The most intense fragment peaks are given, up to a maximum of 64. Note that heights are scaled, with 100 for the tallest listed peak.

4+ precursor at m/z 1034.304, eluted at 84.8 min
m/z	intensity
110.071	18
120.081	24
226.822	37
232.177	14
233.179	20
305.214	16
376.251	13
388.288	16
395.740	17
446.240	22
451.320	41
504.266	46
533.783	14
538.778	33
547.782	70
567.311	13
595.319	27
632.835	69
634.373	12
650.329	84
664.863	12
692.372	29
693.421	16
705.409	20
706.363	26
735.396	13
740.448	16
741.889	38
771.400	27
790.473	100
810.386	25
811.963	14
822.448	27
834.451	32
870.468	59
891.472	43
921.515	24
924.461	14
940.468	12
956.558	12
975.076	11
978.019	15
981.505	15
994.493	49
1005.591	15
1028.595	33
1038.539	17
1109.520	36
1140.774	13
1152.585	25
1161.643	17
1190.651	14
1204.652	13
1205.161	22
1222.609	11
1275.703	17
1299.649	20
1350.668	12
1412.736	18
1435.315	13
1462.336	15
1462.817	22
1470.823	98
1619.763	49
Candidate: [TMTpro]-ELSAEGFNFIGTGVSGGEEGALK[TMTpro]GPSIMPGGQK[TMTpro] (0.90)
Calculated mass: 4133.1925 Da
Intensity explained: 28%
Cleavages seen: 15 of 32
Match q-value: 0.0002
What each peak is:
120.08	imm F
305.21	cleaved tag
395.74	y5^2
451.32	y1
634.37	b3
693.42	y4
705.41	b4
790.47	y5
834.45	b5
891.47	b6
921.52	y6
975.08	y14^2
1038.54	b7
1152.59	b8
1204.65	y19^2
1205.16	y19^2 13C
1275.70	y10
1299.65	b9
1412.74	b10
Apparently also in the isolation window: [TMTpro]-FDGFVHSIGFAPGDQLDGDYVNAVTR (3+), giving b2 567.31, b4 771.40, y7 822.45, b5 870.47, y9 994.49, y10 1109.52, y11 1222.61, y12 1350.67, y15 1619.76

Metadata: The digestion used trypsin. These spectra were measured on Orbitrap Fusion Lumos.